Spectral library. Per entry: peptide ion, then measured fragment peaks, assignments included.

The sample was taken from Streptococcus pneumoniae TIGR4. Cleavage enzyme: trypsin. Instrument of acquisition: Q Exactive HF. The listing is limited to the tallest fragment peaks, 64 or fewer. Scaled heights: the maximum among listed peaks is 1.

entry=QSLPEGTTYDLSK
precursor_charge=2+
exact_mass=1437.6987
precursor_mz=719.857
# mass RelativeIntensity Ion
101.071 0.081 a1
126.055 0.139
129.102 0.192 y1-H2O
130.085 0.103 y1-NH3
136.075 0.090 imm(Y)
147.112 0.178 y1
170.092 0.169
171.077 0.233
180.077 0.387
181.061 0.159
188.102 0.215 a2
198.084 0.860 b2-H2O
199.095 0.526
210.024 0.087
216.101 0.671 b2
227.102 0.483 internal PE
234.145 0.466 y2
236.139 0.093
248.137 0.195
266.147 0.128
282.146 0.151
283.171 0.064
284.122 0.176 internal PEG
293.161 0.288
294.145 0.299
311.172 0.811 b3-H2O
312.157 0.250 b3-NH3
329.181 0.559 b3
330.179 0.077
347.231 0.301 y3
367.162 0.107
380.151 0.104
385.169 0.144 internal PEGT
450.196 0.073
462.250 0.225 y4
463.271 0.066
468.204 0.159
481.194 0.064 internal TTYD
502.196 0.064
520.185 0.064
546.764 0.061 y10-H2O++
555.770 0.224 y10++
556.261 0.124
625.321 0.268 y5
631.272 0.099
649.271 0.076
710.836 0.066
726.363 0.231 y6
746.302 0.079
764.310 0.311
827.410 0.131 y7
849.385 0.086
859.386 0.073
866.415 0.100 y8-H2O
877.380 0.106
884.431 0.546 y8
995.468 0.112 y9-H2O
1013.479 0.263 y9
1014.458 0.148
1074.473 0.182 b10-H2O
1075.462 0.069 b10-NH3
1092.523 0.161 y10-H2O
1110.532 1.000 y10
1111.521 0.531
$$$$
Reliability: 0.99

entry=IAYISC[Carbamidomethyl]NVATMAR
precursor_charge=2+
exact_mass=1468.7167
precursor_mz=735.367
# mass RelativeIntensity Ion
129.102 0.088
136.076 1.000 imm(Y)
147.112 0.071
157.132 0.137 a2
175.117 0.206 y1
181.865 0.068
185.127 0.243 b2
207.111 0.128 internal AY-CO
213.084 0.162
221.381 0.103
235.108 0.090 internal AY
249.159 0.291
260.202 0.099
270.106 0.370
348.193 0.231 b3
355.198 0.141
383.177 0.089
401.616 0.081
512.220 0.079
549.279 0.209 y5
762.370 0.104
922.408 0.205 y8
1009.462 0.833 y9
1011.448 0.141
1122.529 0.180 y10
1123.555 0.089
$$$$
Reliability: 0.99